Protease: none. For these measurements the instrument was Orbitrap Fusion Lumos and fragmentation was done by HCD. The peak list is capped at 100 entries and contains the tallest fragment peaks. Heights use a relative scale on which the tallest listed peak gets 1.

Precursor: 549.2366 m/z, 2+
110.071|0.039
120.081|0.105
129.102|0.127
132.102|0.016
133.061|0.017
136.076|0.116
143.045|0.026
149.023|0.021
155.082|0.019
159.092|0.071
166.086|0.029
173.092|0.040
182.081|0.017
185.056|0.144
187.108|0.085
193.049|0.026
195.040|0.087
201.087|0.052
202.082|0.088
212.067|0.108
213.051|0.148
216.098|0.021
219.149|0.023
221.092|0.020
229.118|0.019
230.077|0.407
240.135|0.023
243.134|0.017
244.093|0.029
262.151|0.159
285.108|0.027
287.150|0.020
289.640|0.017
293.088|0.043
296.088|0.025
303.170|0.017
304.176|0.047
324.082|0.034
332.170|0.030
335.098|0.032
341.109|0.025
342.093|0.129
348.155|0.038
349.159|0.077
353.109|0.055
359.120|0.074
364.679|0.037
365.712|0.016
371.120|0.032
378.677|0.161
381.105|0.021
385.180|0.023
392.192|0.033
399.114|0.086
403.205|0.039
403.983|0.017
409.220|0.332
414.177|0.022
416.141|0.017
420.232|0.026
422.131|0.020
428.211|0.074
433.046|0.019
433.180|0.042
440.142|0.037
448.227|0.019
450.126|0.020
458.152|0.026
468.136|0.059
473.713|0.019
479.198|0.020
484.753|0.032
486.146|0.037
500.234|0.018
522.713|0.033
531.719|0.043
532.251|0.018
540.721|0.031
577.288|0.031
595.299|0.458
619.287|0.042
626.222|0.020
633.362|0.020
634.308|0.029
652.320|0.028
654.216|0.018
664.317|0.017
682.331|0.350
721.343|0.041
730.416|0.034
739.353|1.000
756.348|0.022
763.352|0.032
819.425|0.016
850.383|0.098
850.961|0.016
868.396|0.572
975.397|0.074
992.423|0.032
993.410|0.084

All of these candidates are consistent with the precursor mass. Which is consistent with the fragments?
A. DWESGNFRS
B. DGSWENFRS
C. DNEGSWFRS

DNEGSWFRS, listed as C.

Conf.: high, 99%
Annotation: 262.151 (y2), 409.220 (y3), 595.299 (y4), 682.331 (y5), 739.353 (y6), 868.396 (y7), 230.077 (b2), 359.120 (b3), 416.141 (b4), 992.423 (b8), 392.192 (y3-NH3), 577.288 (y4-H2O), 289.640 (y4-NH3^2+), 664.317 (y5-H2O), 721.343 (y6-H2O), 850.383 (y7-H2O), 212.067 (b2-H2O), 213.051 (b2-NH3), 341.109 (b3-H2O), 342.093 (b3-NH3), 399.114 (b4-NH3), 486.146 (b5-NH3), 975.397 (b8-NH3), 202.082 (a2), 540.721 (parent-NH3^2+), 216.098 (int. NE-CO), 244.093 (int. NE), 304.176 (int. FR), 120.081 (Imm-F), 159.092 (Imm-W)